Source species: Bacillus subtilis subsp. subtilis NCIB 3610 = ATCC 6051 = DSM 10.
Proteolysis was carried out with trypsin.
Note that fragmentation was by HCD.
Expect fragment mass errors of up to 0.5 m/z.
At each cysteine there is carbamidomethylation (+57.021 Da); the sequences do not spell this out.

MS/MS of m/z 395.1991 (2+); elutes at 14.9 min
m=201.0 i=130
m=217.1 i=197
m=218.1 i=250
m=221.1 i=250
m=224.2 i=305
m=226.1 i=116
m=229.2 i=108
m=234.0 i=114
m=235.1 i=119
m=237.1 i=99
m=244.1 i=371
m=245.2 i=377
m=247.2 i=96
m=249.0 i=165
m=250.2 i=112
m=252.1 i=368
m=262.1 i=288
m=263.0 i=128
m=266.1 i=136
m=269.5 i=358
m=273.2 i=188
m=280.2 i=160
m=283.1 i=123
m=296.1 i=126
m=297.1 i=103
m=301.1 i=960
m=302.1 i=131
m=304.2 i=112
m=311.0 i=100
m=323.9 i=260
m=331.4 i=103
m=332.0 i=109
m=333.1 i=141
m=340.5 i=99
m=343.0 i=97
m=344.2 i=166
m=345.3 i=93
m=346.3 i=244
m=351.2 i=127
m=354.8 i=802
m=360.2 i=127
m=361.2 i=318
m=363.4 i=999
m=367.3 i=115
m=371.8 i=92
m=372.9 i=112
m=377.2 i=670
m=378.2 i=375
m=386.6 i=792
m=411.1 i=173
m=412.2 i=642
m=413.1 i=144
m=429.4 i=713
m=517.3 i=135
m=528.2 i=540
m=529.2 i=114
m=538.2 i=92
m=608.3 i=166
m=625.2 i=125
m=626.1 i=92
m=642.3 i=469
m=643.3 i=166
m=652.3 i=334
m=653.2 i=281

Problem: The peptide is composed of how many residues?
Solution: Number of residues: 7.

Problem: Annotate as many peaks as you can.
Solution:
| m/z | ion |
|---|---|
| 301.1 | y3+ |
| 429.4 | y4+ |
| 528.2 | y5+ |
| 642.3 | y6+ |
| 244.1 | y2+ |
| 361.2 | b3+ |
| 262.1 | b2+ |
| 344.2 | b3-NH3+ |
| 333.1 | a3+ |
| 625.2 | b6-H2O+ |
| 283.1 | y3-H2O+ |
| 226.1 | y2-H2O+ |
| 234.0 | a2+ |

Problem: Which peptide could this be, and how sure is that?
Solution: M(ox)NVQGPK (confident, 99%)

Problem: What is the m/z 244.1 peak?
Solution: Peak at m/z 244.1, assigned y2+: the last 2 residues (PK), charge 1+.